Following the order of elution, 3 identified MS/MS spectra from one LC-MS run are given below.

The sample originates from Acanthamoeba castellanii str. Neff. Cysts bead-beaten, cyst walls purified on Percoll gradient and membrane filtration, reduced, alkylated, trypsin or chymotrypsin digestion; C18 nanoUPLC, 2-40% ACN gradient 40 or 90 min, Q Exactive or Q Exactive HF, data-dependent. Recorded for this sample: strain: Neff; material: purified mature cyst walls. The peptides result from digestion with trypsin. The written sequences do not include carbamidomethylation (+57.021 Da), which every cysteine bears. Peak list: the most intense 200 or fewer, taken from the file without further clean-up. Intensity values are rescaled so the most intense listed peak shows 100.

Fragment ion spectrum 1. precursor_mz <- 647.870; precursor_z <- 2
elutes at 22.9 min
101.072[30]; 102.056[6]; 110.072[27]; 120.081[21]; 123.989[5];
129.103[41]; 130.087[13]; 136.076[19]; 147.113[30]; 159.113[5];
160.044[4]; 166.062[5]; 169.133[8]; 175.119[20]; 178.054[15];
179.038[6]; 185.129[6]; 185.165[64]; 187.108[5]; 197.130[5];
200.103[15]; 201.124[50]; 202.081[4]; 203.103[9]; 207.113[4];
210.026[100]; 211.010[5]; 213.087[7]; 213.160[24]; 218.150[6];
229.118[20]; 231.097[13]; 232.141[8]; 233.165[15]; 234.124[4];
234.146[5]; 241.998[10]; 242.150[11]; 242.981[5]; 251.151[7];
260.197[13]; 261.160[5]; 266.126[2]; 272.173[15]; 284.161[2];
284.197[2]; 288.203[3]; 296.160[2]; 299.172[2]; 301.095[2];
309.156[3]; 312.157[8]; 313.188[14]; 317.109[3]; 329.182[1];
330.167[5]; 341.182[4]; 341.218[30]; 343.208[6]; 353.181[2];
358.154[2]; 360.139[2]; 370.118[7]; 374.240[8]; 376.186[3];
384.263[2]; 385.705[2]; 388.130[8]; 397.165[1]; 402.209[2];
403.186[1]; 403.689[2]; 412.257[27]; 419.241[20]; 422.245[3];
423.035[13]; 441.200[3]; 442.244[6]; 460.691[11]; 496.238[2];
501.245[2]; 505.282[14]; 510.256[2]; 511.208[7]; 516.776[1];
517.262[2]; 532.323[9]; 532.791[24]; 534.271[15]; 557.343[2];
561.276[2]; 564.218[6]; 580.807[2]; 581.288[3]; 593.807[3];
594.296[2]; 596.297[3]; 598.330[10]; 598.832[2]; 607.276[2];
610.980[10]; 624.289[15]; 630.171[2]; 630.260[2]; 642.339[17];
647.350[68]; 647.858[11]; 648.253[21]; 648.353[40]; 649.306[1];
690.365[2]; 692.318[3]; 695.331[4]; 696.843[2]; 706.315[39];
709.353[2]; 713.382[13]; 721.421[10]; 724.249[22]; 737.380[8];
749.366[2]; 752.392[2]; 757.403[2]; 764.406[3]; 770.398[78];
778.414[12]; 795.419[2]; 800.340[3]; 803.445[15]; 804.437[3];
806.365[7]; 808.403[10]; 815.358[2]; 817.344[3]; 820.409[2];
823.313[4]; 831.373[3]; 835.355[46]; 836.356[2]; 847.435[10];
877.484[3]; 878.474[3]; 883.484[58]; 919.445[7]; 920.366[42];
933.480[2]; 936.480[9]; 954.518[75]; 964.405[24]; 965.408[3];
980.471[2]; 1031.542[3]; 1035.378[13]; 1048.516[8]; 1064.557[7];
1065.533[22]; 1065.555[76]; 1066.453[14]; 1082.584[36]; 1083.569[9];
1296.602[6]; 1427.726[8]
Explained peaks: y1 147.113, y2 260.197, y3 374.240, y4 505.282, y5 642.339, y6 713.382, y7 770.398, y7++ 385.705, y8 883.484, y8++ 442.244, y9 954.518, y10 1082.584, y11++ 598.330, b2 213.160, b3 341.218, b4 412.257, y1-H2O 129.103, y1-NH3 130.087, y10-NH3 1065.555, a2 185.165, a4 384.263, int. ALG 242.150, int. GAH 266.126, int. IQA 313.188, int. GAHM 397.165, immonium Q 101.072, immonium H 110.072, y11++ iso1 598.832
Best candidate: VIQALGAHMNIK (99%)
Modified residues: none | Chemical formula: C57H99N17O15S | Bond coverage: 11 of 11 | Order not shown by the fragments: none

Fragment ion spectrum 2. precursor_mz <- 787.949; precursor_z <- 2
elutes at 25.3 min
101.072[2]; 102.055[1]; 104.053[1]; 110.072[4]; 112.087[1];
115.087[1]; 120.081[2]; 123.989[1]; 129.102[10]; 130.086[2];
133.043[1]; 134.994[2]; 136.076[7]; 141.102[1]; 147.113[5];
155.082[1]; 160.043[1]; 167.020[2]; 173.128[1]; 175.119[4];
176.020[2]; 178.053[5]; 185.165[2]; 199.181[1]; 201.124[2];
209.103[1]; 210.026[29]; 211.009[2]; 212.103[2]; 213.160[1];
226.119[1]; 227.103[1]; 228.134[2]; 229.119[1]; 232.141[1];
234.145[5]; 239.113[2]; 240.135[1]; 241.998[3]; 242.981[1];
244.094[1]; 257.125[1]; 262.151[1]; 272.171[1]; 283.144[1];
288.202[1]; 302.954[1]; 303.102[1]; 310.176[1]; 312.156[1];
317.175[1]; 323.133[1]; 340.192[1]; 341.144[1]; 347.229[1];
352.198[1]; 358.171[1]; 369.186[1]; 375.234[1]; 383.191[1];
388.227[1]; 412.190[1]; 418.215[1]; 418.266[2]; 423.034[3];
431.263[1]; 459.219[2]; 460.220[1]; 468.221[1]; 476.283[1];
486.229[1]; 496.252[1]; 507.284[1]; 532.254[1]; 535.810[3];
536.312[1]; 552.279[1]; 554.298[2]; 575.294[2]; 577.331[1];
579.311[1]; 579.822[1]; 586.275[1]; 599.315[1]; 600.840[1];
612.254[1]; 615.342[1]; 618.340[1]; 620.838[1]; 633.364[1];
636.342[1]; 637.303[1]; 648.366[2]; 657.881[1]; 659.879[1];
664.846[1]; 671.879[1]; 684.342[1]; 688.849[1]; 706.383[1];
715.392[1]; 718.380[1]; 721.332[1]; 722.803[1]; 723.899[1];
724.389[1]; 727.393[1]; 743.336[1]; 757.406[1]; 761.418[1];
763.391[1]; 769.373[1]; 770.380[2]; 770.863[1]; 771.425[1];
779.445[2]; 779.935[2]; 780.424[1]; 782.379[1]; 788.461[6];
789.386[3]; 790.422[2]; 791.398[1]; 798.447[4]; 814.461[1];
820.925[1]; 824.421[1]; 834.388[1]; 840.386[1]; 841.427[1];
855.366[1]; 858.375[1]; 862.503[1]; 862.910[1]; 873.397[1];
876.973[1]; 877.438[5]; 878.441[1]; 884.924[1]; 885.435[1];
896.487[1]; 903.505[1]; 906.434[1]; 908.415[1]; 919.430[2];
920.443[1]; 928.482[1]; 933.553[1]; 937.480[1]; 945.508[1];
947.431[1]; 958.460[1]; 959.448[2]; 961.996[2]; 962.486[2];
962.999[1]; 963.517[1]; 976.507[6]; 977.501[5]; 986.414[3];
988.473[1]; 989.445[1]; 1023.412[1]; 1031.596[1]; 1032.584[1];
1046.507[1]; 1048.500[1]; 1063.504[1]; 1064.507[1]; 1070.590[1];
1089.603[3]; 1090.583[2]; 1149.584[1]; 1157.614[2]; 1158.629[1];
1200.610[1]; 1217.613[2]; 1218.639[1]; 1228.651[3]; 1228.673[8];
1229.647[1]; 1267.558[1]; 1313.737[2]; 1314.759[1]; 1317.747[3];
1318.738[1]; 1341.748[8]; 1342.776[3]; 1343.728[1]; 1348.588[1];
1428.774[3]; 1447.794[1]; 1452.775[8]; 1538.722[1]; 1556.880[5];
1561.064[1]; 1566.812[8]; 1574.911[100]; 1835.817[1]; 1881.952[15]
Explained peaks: y1 147.113, y2 234.145, y3 347.229, y4 418.266, y6 618.340, y8 814.461, y12 1317.747, y13++ 723.899, b6 761.418, b10 1157.614, b10++ 579.311, b11 1228.673, b12 1341.748, b13 1428.774, y1-H2O 129.102, y1-NH3 130.086, y11-NH3++ 577.331, y13-NH3++ 715.392, b2-H2O 240.135, b13-NH3++ 706.383, precursor-NH3++ 779.445, immonium E 102.055, immonium R-NH3 112.087, immonium F 120.081
Best candidate: KEFSLRPVAEALSK (90%)
Modified residues: none | Chemical formula: C71H119N19O21 | Bond coverage: 8 of 13 | Order not shown by the fragments: F3-R6, P7-V8, A9-E10
Likely interfering peptide: GATQQIVNDATTLSR/2 at m/z 787.91, with y1 175.119, y2 262.151, b4 358.171, y3 375.234, y4 476.283, b5 486.229, b6 599.315, y6 648.366, y7 763.391, y8 877.438, y9 976.507

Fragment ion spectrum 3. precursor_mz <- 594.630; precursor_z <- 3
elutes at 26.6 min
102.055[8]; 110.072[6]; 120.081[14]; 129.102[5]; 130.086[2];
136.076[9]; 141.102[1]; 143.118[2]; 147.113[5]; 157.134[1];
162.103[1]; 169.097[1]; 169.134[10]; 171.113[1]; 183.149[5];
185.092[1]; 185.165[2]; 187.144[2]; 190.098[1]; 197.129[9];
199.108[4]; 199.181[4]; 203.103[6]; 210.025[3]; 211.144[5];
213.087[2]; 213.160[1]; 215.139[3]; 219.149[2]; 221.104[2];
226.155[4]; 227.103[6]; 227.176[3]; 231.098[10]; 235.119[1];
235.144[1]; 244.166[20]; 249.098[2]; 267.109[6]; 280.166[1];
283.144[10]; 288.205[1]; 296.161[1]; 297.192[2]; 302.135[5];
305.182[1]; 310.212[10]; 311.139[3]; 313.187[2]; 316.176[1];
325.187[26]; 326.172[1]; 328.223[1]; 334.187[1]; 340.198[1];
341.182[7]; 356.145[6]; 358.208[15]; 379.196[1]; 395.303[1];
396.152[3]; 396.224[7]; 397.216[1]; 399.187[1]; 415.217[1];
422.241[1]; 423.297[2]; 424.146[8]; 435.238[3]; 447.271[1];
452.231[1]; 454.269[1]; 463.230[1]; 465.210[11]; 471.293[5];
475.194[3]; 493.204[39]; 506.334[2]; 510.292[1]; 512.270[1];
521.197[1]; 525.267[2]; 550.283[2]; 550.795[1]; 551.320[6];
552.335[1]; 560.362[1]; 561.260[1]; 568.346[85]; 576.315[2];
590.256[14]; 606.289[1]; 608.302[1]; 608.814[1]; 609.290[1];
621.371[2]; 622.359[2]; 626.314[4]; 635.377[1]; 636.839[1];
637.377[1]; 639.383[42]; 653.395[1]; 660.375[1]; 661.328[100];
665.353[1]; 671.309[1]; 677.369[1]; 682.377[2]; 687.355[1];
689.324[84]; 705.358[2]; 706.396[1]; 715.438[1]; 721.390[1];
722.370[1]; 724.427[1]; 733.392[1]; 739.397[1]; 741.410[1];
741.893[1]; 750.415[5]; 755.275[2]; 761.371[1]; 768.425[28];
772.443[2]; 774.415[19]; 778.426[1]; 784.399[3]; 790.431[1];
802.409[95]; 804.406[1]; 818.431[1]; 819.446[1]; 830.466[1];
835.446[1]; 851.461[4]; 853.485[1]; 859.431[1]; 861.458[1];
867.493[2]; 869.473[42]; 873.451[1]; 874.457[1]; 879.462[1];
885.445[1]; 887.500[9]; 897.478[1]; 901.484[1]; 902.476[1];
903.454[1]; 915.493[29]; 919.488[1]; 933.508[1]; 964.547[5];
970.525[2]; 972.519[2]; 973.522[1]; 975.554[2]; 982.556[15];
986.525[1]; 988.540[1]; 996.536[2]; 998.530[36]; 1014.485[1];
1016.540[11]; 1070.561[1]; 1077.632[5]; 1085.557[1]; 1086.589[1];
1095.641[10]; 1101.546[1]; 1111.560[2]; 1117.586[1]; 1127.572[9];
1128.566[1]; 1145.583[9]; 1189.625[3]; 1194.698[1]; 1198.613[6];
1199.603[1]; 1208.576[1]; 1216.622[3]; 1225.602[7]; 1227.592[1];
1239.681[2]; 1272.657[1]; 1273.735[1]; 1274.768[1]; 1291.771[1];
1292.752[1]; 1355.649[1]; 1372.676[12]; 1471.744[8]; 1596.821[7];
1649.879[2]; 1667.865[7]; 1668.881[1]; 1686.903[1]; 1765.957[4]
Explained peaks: y1 147.113, y3 305.182, y6 682.377, y8 867.493, y9 996.536, y10 1111.560, y11 1225.602, y12 1372.676, y13 1471.744, b2 311.139, y1-H2O 129.102, y1-NH3 130.086, y6-NH3 665.353, y11-NH3 1208.576, y12-NH3 1355.649, a2 283.144, immonium E 102.055, immonium F 120.081, immonium Y 136.076
Best candidate: FYVFNDEGKITYGTK (90%)
Modified residues: none | Chemical formula: C84H120N18O25 | Bond coverage: 9 of 14 | Order not shown by the fragments: F1-Y2, G8-K9, I10-Y12, G13-T14